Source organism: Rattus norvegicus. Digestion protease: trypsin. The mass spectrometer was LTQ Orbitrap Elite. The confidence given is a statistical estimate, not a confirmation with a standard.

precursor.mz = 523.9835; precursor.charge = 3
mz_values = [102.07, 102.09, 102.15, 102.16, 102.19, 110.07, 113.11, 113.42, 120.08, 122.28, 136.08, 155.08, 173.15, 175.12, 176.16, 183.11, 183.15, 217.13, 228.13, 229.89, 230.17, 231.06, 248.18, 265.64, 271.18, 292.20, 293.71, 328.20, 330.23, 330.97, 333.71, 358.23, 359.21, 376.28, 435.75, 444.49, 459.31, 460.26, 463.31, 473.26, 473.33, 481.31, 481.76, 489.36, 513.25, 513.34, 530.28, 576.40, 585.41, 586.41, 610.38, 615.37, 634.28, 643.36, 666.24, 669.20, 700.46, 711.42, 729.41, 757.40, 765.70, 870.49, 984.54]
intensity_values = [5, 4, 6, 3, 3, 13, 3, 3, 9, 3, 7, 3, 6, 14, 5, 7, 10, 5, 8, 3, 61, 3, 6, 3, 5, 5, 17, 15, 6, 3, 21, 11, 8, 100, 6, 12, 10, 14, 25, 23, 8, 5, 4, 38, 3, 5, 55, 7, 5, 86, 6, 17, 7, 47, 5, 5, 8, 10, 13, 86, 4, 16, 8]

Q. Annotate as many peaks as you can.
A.
376.28: y1 +K[TMT6plex]
489.36: y2 +L
586.41: y3 +P
293.71: y3 2+
700.46: y4 +N
358.23: b1 +[TMT6plex]-Q
473.26: b2 +D
530.28: b3 +G
643.36: b4 +L
757.40: b5 +N
870.49: b6 +L
513.25: b3-NH3
330.23: a1
615.37: a4
729.41: a5
228.13: LN internal
230.17: intact tag

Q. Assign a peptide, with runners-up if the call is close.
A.
* [TMT6plex]-QDGLNLNPLK[TMT6plex] (0.99)

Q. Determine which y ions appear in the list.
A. y1, y2, y3 and y4.

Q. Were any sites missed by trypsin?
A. Zero.

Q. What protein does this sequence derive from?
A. Protein CMSS1 (Cmss1, Q5FVR6), residues 219 to 228.

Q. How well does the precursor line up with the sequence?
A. Theoretical m/z 523.9837; mass error -0.3 ppm.